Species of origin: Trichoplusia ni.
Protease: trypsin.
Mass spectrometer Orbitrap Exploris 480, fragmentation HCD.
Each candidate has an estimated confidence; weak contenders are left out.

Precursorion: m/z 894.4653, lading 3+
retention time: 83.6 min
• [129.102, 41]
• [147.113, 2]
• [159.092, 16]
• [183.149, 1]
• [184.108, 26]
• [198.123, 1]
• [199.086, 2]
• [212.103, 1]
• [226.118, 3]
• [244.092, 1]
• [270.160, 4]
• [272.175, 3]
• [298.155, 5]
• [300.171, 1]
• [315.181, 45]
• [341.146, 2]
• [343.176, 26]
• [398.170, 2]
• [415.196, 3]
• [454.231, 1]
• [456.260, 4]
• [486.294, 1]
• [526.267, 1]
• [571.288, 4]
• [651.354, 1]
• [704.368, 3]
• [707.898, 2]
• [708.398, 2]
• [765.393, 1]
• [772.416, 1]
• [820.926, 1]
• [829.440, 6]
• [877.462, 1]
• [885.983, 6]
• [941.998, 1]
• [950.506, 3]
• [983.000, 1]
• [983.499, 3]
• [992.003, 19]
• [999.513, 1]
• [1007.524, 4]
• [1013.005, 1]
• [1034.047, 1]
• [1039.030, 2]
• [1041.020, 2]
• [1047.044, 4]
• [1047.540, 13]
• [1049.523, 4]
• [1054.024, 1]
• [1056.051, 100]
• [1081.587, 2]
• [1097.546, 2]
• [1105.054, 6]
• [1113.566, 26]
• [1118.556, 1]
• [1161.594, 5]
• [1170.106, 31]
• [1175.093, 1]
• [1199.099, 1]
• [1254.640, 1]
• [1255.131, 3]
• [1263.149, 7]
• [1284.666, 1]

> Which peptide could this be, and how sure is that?
(cam)-VWLDPNEINEIANTNSRQNIRK - highly likely, 85%

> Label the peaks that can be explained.
1056.051 -> y18++ | 315.181 -> a2 | 129.102 -> a1 | 1170.106 -> y20++ | 1113.566 -> y19++ | 343.176 -> b2 | 184.108 -> int(PN-CO) | 159.092 -> imm W | 1047.540 -> y18-NH3++ | 1263.149 -> y21++ | 1105.054 -> y19-NH3++ | 885.983 -> y15++ | 829.440 -> y14++ | 1161.594 -> y20-NH3++ | 456.260 -> b3 | 571.288 -> b4 | 1007.524 -> y17++ | 1047.044 -> y18-H2O++ | 415.196 -> int(WLD) | 950.506 -> y16++ | 272.175 -> int(WL-CO) | 1255.131 -> y21-NH3++ isotope | 708.398 -> y12++ isotope | 341.146 -> int(PNE) | 707.898 -> y12++ | 147.113 -> y1 | 877.462 -> y15-NH3++ | 1284.666 -> y11-NH3 | 244.092 -> int(NE) | 941.998 -> y16-NH3++ | 1254.640 -> y21-NH3++ | 212.103 -> int(PN) | 772.416 -> y13++ | 454.231 -> int(PNEI) | 820.926 -> y14-NH3++ | 651.354 -> y11++ | 300.171 -> int(WL)

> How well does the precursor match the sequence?
Compared with the calculated m/z (894.4633), the error amounts to +2.2 ppm.

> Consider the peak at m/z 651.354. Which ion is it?
m/z 651.354 represents y11++, namely the last 11 residues (ANTNSRQNIRK), charge 2+.

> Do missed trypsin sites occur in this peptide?
n = 2; after R17 and R21.

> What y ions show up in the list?
y1, y11, y12, y13, y14, y15, y16, y17, y18, y19, y20 and y21.